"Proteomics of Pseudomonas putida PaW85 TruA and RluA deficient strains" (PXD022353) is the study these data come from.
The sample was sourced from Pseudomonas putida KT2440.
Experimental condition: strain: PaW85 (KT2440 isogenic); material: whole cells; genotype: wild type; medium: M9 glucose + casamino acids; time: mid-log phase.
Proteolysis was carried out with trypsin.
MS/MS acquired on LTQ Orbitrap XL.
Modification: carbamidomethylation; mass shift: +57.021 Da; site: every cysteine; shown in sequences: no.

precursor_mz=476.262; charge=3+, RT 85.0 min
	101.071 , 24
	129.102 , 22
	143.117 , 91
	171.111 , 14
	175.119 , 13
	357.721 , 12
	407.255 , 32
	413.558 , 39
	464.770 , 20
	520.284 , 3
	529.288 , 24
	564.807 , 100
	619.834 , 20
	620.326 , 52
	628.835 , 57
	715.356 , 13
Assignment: GLQAEDVVAVNRR (confident)
Modifications: none
Monoisotopic mass: 1425.7688 Da
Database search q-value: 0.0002
Protein's organism: Pseudomonas putida
Neutral mass: 1425.764 Da
Residues whose order the peaks leave open: G1-L2, V8-R12
Annotated peaks: {"175.12": "y1", "357.72": "y6(2+)", "407.26": "y7(2+)", "464.77": "y8(2+)", "529.29": "y9(2+)", "564.81": "y10(2+)", "628.84": "y11(2+)", "171.11": "b2", "520.28": "y9-18(2+)", "619.83": "y11-18(2+)", "620.33": "y11-17(2+)", "143.12": "a2", "101.07": "immonium Q"}